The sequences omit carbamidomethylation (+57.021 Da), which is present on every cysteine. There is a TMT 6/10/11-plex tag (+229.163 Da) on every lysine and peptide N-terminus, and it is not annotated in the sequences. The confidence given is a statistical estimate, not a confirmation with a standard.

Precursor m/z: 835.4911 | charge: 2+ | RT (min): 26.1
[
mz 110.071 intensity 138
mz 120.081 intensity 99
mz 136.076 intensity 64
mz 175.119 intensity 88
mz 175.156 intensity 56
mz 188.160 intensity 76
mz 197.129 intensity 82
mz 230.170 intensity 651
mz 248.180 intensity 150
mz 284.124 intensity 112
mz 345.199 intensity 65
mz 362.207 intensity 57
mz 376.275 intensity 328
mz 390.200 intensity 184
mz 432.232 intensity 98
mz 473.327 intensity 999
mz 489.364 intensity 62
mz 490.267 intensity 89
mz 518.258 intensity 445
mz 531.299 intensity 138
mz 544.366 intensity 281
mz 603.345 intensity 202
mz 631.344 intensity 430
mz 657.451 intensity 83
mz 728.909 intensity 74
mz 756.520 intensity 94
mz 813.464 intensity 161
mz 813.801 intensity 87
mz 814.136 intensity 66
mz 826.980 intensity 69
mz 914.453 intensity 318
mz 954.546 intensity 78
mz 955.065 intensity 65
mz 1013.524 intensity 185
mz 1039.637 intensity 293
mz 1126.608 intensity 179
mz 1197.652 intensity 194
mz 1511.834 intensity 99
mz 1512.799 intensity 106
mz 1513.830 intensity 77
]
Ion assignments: whole tag at 230.170 | PAD internal at 284.124 | a1 at 362.207 | y1 at 376.275 | b1 at 390.200 | y2 at 473.327 | a2 at 490.267 | b2 at 518.258 | y3 at 544.366 | a3 at 603.345 | b3 at 631.344 | y4 at 657.451 | y5 at 756.520 | p-NH3 2+ at 826.980 | b6 at 914.453 | b7 at 1013.524 | y8 at 1039.637 | b8 at 1126.608 | b9 at 1197.652
Possible peptides: {"CQLPADVLAPK": "99%"}
PTMs: only the fixed ones; Elemental formula: C69[13C]8H130N16[15N]2O20S; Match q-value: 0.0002; Protein match: Marker of proliferation Ki-67 (MKI67, A0A8V0XI12); Position in protein: 2476-2486; Observed mass: 1668.968 Da; Residues the ladder does not order: P4-D6

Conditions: The specimen is from Gallus gallus. Conditions of this sample: strain: specific-pathogen-free chicken; material: bursa of Fabricius; fraction: 5. Protease used: trypsin. Fragment spectra were generated by HCD and measured on Q Exactive Plus.